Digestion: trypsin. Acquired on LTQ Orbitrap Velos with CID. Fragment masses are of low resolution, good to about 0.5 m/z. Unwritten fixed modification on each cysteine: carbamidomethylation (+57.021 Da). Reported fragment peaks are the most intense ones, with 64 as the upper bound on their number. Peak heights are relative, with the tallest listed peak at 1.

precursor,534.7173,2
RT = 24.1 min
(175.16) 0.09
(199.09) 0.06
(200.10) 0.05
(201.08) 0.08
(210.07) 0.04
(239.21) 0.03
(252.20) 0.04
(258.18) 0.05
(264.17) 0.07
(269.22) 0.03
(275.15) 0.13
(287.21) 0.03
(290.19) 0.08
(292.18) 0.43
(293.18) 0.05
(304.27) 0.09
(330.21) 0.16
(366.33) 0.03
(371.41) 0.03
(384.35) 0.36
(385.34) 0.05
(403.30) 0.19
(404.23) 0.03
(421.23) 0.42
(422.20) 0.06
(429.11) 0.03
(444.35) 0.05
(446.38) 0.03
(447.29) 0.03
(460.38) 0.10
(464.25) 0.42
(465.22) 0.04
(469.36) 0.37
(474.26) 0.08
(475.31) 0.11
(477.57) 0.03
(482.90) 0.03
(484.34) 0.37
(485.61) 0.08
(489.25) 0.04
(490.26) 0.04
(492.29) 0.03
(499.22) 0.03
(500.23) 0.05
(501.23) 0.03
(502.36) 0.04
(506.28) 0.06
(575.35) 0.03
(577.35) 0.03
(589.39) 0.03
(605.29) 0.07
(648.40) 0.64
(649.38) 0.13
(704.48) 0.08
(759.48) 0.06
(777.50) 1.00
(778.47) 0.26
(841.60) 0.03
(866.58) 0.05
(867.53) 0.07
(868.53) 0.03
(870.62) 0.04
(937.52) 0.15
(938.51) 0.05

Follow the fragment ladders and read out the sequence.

Precursor m/z 534.7173 at 2+ works out to 1067.420 Da neutral mass.

y series, read from the C-terminus, beginning at water plus a proton (19.018):
y1 175.16: +156.14 = R
y2 304.27: +129.11 = E
y3 464.25: +159.98 = C(+57.02)
y5 648.40: +184.15 = a mass that would fit A + L/I, or P + S
y6 777.50: +129.10 = E
y7 937.52: +160.02 = C(+57.02)
Step from the last y ion to MH+: 130.91 = M

Take a proton (1.007) as the start and read the b series from the N-terminus:
b2 292.18: +291.17 = a mass that would fit C(+57.02) + M, or K/Q + Y
b3 421.23: +129.05 = E
b5 605.29: +184.06 = a mass that would fit A + L/I, or P + S
Last b -> MH+ - H2O (whole peptide): 445.13 = an unassigned stretch

These steps get as far as MCE<184.06>CER, leaving the gaps open.

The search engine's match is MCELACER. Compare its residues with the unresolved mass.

184.06 = LA (calculated 184.121)
The whole peptide comes to 1067.420 Da, against 1067.420 measured.

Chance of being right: 0.95
Annotation: {"y1": 175.16, "y2": 304.27, "y3": 464.25, "y5": 648.40, "y6": 777.50, "y7": 937.52, "y7²⁺": 469.36, "b2": 292.18, "b3": 421.23, "b5": 605.29, "y2-NH3": 287.21, "y6-H2O": 759.48, "y7-H2O²⁺": 460.38, "b2-NH3": 275.15, "b3-H2O": 403.30, "a2": 264.17, "a4": 506.28, "a5": 577.35, "b3 13C": 422.20, "y3 13C": 465.22, "y5 13C": 649.38, "y6 13C": 778.47, "y7 13C": 938.51}